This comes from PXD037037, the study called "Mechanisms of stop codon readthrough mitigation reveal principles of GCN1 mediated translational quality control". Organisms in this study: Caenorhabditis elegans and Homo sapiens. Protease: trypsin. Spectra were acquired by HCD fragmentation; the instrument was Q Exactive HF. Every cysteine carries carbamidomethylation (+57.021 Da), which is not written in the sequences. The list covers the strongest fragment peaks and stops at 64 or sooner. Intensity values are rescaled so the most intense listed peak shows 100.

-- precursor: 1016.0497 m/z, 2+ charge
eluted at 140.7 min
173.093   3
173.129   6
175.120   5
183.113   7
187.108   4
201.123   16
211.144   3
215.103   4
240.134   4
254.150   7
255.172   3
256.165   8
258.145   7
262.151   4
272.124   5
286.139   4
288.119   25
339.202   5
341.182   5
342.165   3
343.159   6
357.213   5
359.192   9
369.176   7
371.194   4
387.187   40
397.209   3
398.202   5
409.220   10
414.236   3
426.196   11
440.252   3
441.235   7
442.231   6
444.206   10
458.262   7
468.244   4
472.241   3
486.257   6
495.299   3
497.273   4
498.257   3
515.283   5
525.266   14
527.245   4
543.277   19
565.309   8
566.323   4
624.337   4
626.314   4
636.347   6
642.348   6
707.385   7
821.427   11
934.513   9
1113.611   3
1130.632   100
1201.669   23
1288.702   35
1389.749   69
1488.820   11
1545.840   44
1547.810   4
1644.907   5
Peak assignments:
175.120 y1
262.151 y2
409.220 y3
565.309 y5
636.347 y6
707.385 y7
821.427 y8
934.513 y9
1130.632 y11
1201.669 y12
1288.702 y13
1389.749 y14
1488.820 y15
1545.840 y16
1644.907 y17
201.123 b2
387.187 b4
486.257 b5
543.277 b6
642.348 b7
1113.611 y11-NH3
183.113 b2-H2O
254.150 b3-H2O
369.176 b4-H2O
468.244 b5-H2O
525.266 b6-H2O
624.337 b7-H2O
173.129 a2
359.192 a4
458.262 a5
515.283 a6
173.093 int TA
187.108 int DV-CO
215.103 int DV
240.134 int GVT-H2O
256.165 int VGV
258.145 int GVT
272.124 int DVG
286.139 int ADV
288.119 int TAD
343.159 int ADVG
357.213 int VGVT
371.194 int DVGV
Best candidate: VTADVGVTSAPVINAAGVFSR (99%)
Chemical formula: C89H147N25O29 | Monoisotopic mass: 2030.0797 Da | Precursor mass error: +2.6 ppm | Matched intensity: 86% | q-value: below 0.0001 | Source protein: Probable voltage-dependent anion-selective channel (vdac-1, Q21752) | Position in protein: 126-146 | Protein's organism: Caenorhabditis elegans | Neutral mass: 2030.085 Da | Stretches of unproven order: V1-T2, A3-D4, P11-V12, G17-V18